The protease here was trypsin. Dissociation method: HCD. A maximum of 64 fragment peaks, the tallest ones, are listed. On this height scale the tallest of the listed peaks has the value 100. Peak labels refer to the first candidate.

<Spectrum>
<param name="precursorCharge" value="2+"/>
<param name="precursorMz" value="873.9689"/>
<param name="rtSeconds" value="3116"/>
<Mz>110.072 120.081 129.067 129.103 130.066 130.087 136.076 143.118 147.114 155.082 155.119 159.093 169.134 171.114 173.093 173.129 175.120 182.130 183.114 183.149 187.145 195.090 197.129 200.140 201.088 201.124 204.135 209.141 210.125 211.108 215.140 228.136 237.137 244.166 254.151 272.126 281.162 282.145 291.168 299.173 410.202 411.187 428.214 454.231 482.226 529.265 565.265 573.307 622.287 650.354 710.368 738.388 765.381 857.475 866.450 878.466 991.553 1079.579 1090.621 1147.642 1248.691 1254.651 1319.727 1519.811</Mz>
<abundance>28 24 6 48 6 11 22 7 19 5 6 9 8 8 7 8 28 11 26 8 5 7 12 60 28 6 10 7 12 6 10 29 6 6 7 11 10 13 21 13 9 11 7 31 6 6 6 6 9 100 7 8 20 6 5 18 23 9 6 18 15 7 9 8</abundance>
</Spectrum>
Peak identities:
- 147.114: y1 +K
- 204.135: y2 +G
- 291.168: y3 +S
- 454.231: y4 +Y
- 650.354: y6 +PV
- 765.381: y7 +D
- 878.466: y8 +L
- 991.553: y9 +I
- 1090.621: y10 +V
- 1147.642: y11 +G
- 1248.691: y12 +T
- 1319.727: y13 +A
- 1519.811: y15 +AE
- 228.136: b2 +QV
- 299.173: b3 +A
- 428.214: b4 +E
- 129.103: y1-H2O
- 130.087: y1-NH3
- 210.125: b2-H2O
- 211.108: b2-NH3
- 281.162: b3-H2O
- 282.145: b3-NH3
- 410.202: b4-H2O
- 411.187: b4-NH3
- 482.226: b5-NH3
- 738.388: b8-H2O
- 1079.579: b11-H2O
- 200.140: a2
- 143.118: int VA-CO
- 155.082: int AT-H2O
- 169.134: int PV-CO
- 171.114: int VA
- 173.093: int AT
- 197.129: int PV
- 201.088: int AE
- 272.126: int AEA
- 136.076: immonium Y
Suggested sequence: QVAEATGVILDPVYSGK [high, 99%]
Modified residues: none
Monoisotopic mass: 1745.9200 Da
Error: +1.9 ppm
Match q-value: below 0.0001
Precursor neutral mass: 1745.923 Da
Residues the ladder does not order: Q1-V2, P12-V13